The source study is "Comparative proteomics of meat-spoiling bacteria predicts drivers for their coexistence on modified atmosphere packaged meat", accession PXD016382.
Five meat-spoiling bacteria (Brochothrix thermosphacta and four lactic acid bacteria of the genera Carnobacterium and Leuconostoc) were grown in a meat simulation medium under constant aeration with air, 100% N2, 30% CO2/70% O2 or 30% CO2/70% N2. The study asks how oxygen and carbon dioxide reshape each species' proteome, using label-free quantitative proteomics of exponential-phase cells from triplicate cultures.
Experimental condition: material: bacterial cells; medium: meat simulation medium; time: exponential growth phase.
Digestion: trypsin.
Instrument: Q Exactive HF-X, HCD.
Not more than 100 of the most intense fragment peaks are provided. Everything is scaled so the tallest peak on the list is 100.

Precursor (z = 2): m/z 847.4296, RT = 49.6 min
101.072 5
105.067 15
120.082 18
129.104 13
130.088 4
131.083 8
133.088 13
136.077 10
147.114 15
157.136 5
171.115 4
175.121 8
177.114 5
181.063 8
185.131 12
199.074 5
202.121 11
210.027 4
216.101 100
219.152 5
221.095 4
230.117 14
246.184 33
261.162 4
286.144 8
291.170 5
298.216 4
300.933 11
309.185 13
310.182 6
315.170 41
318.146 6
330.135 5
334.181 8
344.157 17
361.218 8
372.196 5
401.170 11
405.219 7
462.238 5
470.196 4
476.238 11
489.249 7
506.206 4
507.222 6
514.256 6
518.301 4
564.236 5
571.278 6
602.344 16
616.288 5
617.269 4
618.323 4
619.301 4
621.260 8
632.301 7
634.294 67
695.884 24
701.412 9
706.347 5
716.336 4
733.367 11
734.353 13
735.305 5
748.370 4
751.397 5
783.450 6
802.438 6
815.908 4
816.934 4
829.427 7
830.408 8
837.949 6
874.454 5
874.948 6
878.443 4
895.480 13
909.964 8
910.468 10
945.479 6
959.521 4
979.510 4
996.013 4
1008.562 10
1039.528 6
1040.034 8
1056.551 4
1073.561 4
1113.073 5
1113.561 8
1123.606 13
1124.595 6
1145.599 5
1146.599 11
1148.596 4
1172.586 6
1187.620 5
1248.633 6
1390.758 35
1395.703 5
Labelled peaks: 129.104 y1-18; 130.088 y1-17; 131.083 a1; 136.077 immonium Y; 147.114 y1; 202.121 a2; 230.117 b2; 291.170 y3; 344.157 b3; 506.206 int. NYNN; 507.222 b4; 616.288 y6-18; 617.269 y6-17; 621.260 b5; 634.294 y6; 716.336 y7-17; 733.367 y7; 735.305 b6; 829.427 y8-17; 959.521 y9; 1056.551 y10-17; 1073.561 y10; 1187.620 y11
Best candidate: (+57.02)-TANYNNILVPMDGSK
Match confidence: 75%
Next best: something unlisted (25%)